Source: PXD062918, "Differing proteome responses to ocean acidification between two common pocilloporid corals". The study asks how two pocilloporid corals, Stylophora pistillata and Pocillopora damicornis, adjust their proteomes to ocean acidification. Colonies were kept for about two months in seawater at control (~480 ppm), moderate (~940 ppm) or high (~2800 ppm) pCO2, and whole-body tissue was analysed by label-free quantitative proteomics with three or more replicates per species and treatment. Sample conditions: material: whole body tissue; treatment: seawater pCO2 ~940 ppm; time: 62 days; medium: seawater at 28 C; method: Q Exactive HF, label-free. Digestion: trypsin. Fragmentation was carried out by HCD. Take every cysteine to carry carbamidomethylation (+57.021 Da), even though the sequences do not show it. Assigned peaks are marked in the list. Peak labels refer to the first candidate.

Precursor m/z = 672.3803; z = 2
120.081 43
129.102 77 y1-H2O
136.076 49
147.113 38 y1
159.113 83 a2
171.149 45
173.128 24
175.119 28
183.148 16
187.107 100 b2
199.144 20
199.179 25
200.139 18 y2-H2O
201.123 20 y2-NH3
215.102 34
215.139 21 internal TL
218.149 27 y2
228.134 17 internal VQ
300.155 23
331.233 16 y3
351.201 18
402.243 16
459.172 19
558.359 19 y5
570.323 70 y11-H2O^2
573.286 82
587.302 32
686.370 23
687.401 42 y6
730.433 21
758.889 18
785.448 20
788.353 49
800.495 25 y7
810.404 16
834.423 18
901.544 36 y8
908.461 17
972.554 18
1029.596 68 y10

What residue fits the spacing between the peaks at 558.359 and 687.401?
Between the peaks lies a gap of 129.042, matching glutamate (E), for which the residue mass is 129.043.

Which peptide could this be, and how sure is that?
- SVQGATLENILAK (99%)

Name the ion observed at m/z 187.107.
m/z 187.107 corresponds to b2, i.e. the first 2 residues (SV), charge 1+.

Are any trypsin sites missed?
The peptide contains none.